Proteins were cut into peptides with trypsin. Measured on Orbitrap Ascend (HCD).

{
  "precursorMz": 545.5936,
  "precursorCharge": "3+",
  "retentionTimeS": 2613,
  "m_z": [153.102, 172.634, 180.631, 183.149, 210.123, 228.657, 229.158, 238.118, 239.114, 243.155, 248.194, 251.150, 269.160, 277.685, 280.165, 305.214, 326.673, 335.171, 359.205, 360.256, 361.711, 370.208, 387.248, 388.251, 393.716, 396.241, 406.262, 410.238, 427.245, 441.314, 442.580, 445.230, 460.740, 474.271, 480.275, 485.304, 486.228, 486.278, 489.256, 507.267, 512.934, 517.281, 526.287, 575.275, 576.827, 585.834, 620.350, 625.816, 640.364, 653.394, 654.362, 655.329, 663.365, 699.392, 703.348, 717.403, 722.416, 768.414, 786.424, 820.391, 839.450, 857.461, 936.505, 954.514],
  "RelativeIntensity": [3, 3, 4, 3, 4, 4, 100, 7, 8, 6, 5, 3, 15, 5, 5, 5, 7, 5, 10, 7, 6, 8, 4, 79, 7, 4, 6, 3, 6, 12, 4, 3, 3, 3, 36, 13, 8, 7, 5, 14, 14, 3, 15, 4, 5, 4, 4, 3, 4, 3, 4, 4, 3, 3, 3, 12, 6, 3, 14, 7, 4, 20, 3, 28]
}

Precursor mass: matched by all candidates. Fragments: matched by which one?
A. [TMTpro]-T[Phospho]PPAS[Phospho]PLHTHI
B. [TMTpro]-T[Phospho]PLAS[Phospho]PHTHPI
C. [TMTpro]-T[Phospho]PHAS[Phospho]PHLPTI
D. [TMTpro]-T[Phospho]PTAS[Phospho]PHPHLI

Option: A; peptide: [TMTpro]-T[Phospho]PPAS[Phospho]PLHTHI. Matched b and y ions stand at 8 for A, 3 for B, 2 for C and 2 for D.

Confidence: very high
Assigned peaks: y2-H2O 251.150; y2 269.160; whole tag 305.214; y6 2+ 359.205; y3 370.208; y7-H3PO4 2+ 393.716; b2-H3PO4 485.304; b1 486.228; y4-H2O 489.256; y4 507.267; prec-H3PO4 3+ 512.934; y10-H3PO4 2+ 526.287; y10 2+ 575.275; y5 620.350; b4-H3PO4 653.394; y6-H2O 699.392; b10-H3PO4 2+ 703.348; y6 717.403; y7-H3PO4 786.424; b5-H3PO4 820.391; y8-H3PO4 857.461; y9-H3PO4 954.514